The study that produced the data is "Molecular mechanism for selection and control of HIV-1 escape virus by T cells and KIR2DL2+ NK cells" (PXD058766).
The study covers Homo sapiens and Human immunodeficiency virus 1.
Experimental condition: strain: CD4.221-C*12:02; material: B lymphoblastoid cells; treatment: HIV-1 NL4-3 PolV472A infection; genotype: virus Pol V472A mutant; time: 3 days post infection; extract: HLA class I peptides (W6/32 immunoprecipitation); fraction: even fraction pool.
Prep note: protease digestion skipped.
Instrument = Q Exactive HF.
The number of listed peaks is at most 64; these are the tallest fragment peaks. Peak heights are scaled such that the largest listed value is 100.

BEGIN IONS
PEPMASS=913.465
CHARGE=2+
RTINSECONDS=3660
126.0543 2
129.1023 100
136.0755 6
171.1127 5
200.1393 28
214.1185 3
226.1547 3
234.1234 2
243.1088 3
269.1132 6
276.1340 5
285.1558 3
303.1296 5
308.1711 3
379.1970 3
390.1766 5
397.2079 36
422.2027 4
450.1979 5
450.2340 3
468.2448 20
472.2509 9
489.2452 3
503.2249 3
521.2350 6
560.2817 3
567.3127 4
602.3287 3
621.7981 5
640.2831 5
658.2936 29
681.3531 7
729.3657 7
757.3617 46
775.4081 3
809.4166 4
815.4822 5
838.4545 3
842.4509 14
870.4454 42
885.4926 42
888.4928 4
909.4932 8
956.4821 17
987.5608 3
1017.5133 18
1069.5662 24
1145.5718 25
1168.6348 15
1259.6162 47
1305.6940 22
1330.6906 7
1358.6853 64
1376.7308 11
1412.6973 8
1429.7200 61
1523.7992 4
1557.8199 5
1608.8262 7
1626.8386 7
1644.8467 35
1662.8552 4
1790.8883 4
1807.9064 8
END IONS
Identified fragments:
  269.1132 y2 +SY
  397.2079 y3 +K
  468.2448 y4 +A
  567.3127 y5 +V
  681.3531 y6 +N
  809.4166 y7 +Q
  956.4821 y8 +F
  1069.5662 y9 +I
  1168.6348 y10 +V
  1305.6940 y11 +H
  1376.7308 y12 +A
  1523.7992 y13 +F
  303.1296 b3 +TSN
  450.1979 b4 +F
  521.2350 b5 +A
  658.2936 b6 +H
  757.3617 b7 +V
  870.4454 b8 +I
  1017.5133 b9 +F
  1145.5718 b10 +Q
  1259.6162 b11 +N
  1358.6853 b12 +V
  1429.7200 b13 +A
  1557.8199 b14 +K
  1644.8467 b15 +S
  379.1970 y3-H2O
  450.2340 y4-H2O
  503.2249 b5-H2O
  640.2831 b6-H2O
  621.7981 b11-NH3^2+
  1412.6973 b13-NH3
  1626.8386 b15-H2O
  422.2027 a4
  729.3657 a7
  842.4509 a8
  1330.6906 a12
  171.1127 int VA
  200.1393 int AK
  214.1185 int NV
  243.1088 int QN
  276.1340 int FQ
  285.1558 int NVA
  308.1711 int AHV
  390.1766 int FQN
  489.2452 int FQNV
  136.0755 imm(Y)
Rank 1: TSNFAHVIFQNVAKSY
Confidence: 99%
PTMs: none | Formula: C84H124N22O24 | Intensity explained: 76% | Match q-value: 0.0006 | Protein: Tax1-binding protein 1 (TAX1BP1, Q86VP1) | Location: 11-26 | Observed mass: 1824.915 Da | Stretches of unproven order: T1-N3